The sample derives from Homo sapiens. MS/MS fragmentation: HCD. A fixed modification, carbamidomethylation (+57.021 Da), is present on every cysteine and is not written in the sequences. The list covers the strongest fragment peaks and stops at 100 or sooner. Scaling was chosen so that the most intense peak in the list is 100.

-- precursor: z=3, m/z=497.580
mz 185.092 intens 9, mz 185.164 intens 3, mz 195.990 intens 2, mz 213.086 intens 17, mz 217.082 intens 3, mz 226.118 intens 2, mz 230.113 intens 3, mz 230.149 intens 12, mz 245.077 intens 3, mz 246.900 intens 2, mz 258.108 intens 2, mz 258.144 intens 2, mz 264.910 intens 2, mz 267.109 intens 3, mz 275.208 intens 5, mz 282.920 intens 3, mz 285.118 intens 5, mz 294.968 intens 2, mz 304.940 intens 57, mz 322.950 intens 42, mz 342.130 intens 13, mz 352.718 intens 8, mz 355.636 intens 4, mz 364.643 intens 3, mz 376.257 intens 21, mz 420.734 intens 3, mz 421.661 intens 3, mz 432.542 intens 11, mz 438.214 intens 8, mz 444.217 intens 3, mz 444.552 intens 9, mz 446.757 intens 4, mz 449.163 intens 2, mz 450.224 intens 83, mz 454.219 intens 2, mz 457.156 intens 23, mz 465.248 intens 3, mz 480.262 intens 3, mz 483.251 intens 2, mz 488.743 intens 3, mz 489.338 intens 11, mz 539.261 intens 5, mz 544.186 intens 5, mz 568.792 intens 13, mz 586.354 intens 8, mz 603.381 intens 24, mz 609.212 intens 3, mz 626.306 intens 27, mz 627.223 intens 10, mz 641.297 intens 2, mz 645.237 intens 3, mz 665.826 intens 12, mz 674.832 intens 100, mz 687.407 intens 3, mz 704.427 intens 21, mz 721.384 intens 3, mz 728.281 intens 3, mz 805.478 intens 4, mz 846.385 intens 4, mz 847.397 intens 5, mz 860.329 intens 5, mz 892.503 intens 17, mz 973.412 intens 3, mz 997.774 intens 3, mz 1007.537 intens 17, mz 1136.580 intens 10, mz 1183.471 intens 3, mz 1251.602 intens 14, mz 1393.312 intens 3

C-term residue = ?
Residue: lysine (K).

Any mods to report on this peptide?
No, nothing to report.

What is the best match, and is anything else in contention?
AAPDEDSTTNITKK
Confidence: 0.90

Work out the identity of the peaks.
275.208: y2
376.257: y3
489.338: y4
603.381: y5
704.427: y6
352.718: y6++
805.478: y7
892.503: y8
446.757: y8++
1007.537: y9
1136.580: y10
568.792: y10++
1251.602: y11
626.306: y11++
674.832: y12++
450.224: y12+++
586.354: y5-NH3
687.407: y6-NH3
665.826: y12-H2O++
185.092: int(PD-CO)
213.086: int(PD)
217.082: int(DE-CO)
230.149: int(TK)
245.077: int(DE)
342.130: int(PDE)
457.156: int(PDED)
544.186: int(PDEDS)
645.237: int(PDEDST)